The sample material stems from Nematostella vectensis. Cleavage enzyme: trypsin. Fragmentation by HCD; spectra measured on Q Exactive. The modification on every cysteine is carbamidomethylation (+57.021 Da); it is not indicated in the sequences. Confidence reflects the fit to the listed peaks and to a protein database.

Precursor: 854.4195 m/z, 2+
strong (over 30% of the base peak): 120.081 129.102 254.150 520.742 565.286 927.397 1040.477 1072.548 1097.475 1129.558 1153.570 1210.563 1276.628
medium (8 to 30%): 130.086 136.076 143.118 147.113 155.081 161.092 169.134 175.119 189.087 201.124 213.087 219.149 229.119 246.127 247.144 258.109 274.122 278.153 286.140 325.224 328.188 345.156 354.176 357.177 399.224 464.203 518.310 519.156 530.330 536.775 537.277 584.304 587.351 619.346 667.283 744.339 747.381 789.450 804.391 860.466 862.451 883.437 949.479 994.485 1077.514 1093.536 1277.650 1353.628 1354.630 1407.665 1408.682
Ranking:
- AVDLVLSCVDNFEAR | fairly confident
PTMs: only the fixed ones | Molecular formula: C73H118N20O25S | Precursor mass error: -3.1 ppm | Intensity explained: 19% | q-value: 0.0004 | Taxon: Nematostella vectensis
Identified fragments:
F immonium: 120.08
b10: 1072.55
y10: 1210.56
y9: 1097.48
b3: 286.14
b4: 399.22
y1: 175.12
a2: 143.12